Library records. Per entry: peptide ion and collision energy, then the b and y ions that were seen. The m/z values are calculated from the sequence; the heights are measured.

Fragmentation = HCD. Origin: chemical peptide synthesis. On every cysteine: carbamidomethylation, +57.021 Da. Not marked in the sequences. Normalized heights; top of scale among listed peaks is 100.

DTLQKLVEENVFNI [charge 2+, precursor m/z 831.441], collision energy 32
132.102;8.0 = y1, 217.082;21.0 = b2, 246.145;100.0 = y2, 393.213;40.0 = y3, 458.225;30.0 = b4
464.261;5.0 = b8++, 492.282;3.0 = y4, 528.782;18.0 = b9++, 585.804;35.0 = b10++, 586.320;29.0 = b5
606.325;2.0 = y5, 635.338;42.0 = b11++, 699.404;54.0 = b6, 765.894;2.0 = b13++, 798.472;70.0 = b7
927.515;27.0 = b8, 1056.557;28.0 = b9, 1170.600;43.0 = b10, 1204.657;3.0 = y10, 1269.668;20.0 = b11

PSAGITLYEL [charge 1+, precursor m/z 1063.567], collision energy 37
185.092;22.0 = b2, 256.129;27.0 = b3, 313.151;100.0 = b4, 426.235;17.0 = b5, 527.282;12.0 = b6
640.366;5.0 = b7

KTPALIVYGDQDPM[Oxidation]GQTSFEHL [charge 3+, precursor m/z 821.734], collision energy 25
230.150;7.1 = b2, 269.161;10.7 = y2, 398.203;3.6 = y3, 511.324;7.1 = b5, 545.272;7.1 = y4
581.763;100.0 = y10++, 624.408;21.4 = b6, 632.304;7.1 = y5, 639.277;7.1 = y11++, 651.340;3.6 = b12++
723.476;25.0 = b7, 733.352;21.4 = y6, 870.862;10.7 = y15++, 886.540;10.7 = b8, 918.432;25.0 = y8
920.396;10.7 = y16++, 1058.588;7.1 = b10, 1065.467;7.1 = y9, 1162.520;25.0 = y10, 1186.647;3.6 = b11
1277.547;7.1 = y11, 1301.674;21.4 = b12

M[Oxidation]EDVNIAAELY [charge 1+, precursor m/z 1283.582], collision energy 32
182.081;3.0 = y1, 277.085;51.0 = b2, 295.165;4.0 = y2, 392.112;100.0 = b3, 491.181;69.0 = b4
605.224;62.0 = b5, 718.308;59.0 = b6, 789.345;14.0 = b7, 860.382;10.0 = b8, 989.424;8.0 = b9

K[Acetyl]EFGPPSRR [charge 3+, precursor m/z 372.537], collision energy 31
175.119;26.0 = y1, 258.156;4.0 = y4++, 300.155;9.0 = b2, 306.682;28.0 = y5++, 335.193;49.0 = y6++
408.727;100.0 = y7++, 418.252;3.0 = y3, 447.224;2.0 = b3, 473.249;68.0 = y8++, 515.305;14.0 = y4
612.358;4.0 = y5, 669.379;6.0 = y6

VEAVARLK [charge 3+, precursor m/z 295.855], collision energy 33
147.113;9.0 = y1, 229.118;4.0 = b2, 244.171;2.0 = y4++, 260.197;8.0 = y2, 293.705;7.0 = y5++
329.224;3.0 = y6++, 416.298;11.0 = y3, 487.335;100.0 = y4, 586.404;43.0 = y5, 657.441;11.0 = y6

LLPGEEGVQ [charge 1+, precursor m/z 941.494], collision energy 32
147.076;12.0 = y1, 227.175;4.0 = b2, 246.145;3.0 = y2, 303.166;1.0 = y3, 432.209;5.0 = y4
618.273;2.0 = y6, 696.356;3.0 = b7, 715.326;100.0 = y7, 795.425;6.0 = b8, 828.410;3.0 = y8

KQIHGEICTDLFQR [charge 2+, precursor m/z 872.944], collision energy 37
175.119;29.0 = y1, 257.161;10.0 = b2, 303.178;6.0 = y2, 370.245;14.0 = b3, 450.246;8.0 = y3
507.304;17.0 = b4, 563.330;67.0 = y4, 564.325;13.0 = b5, 591.782;4.0 = b10++, 678.357;4.0 = y5
688.325;37.0 = y11++, 693.368;7.0 = b6, 744.867;7.0 = y12++, 779.405;10.0 = y6, 806.452;3.0 = b7
939.435;29.0 = y7, 1052.519;30.0 = y8, 1181.562;19.0 = y9, 1182.557;14.0 = b10, 1238.583;100.0 = y10
1375.642;44.0 = y11, 1488.726;12.0 = y12

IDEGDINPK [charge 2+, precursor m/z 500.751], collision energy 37
147.113;13.0 = y1, 229.118;34.0 = b2, 244.166;100.0 = y2, 358.208;43.0 = y3, 415.182;3.0 = b4
471.293;27.0 = y4, 530.209;8.0 = b5, 586.320;5.0 = y5, 643.341;24.0 = y6, 772.384;26.0 = y7
887.411;42.0 = y8

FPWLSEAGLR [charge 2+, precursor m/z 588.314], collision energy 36
175.119;11.0 = y1, 245.128;17.0 = b2, 345.224;4.0 = y3, 416.262;22.0 = y4, 431.208;9.0 = b3
466.253;1.0 = y8++, 514.780;15.0 = y9++, 544.292;3.0 = b4, 545.304;11.0 = y5, 632.336;81.0 = y6
745.420;100.0 = y7, 931.500;87.0 = y8, 1028.552;11.0 = y9

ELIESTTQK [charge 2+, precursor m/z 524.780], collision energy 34
147.113;10.0 = y1, 243.134;52.0 = b2, 275.171;13.0 = y2, 356.218;2.0 = b3, 376.219;19.0 = y3
403.716;2.0 = y7++, 477.267;16.0 = y4, 564.299;72.0 = y5, 693.341;100.0 = y6, 806.425;59.0 = y7

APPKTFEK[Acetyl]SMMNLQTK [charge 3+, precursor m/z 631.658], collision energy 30
147.113;6.0 = y1, 169.097;23.0 = b2, 248.160;10.0 = y2, 376.219;6.0 = y3, 471.258;4.0 = b8++
489.303;7.0 = y4, 514.774;3.0 = b9++, 561.786;1.0 = y9++, 603.346;18.0 = y5, 642.361;1.0 = b6
734.387;29.0 = y6, 771.404;4.0 = b7, 814.413;7.0 = y13++, 823.407;3.0 = b14++, 862.939;100.0 = y14++
865.427;17.0 = y7, 911.466;9.0 = y15++, 941.509;3.0 = b8, 952.459;28.0 = y8, 1028.541;5.0 = b9
1122.565;8.0 = y9, 1251.607;3.0 = y10, 1398.676;3.0 = y11, 1499.723;6.0 = y12

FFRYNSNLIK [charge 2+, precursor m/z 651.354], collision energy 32
147.113;69.0 = y1, 260.197;39.0 = y2, 295.144;3.0 = b2, 364.679;2.0 = b5++, 373.281;6.0 = y3
408.195;3.0 = b6++, 465.217;29.0 = b7++, 487.324;1.0 = y4, 521.759;18.0 = b8++, 574.356;2.0 = y5
577.819;1.0 = y9++, 578.301;2.0 = b9++, 614.309;2.0 = b4, 688.399;2.0 = y6, 728.352;8.0 = b5
815.383;11.0 = b6, 851.462;5.0 = y7, 929.426;100.0 = b7, 1007.563;1.0 = y8, 1042.510;98.0 = b8
1154.632;1.0 = y9, 1155.595;33.0 = b9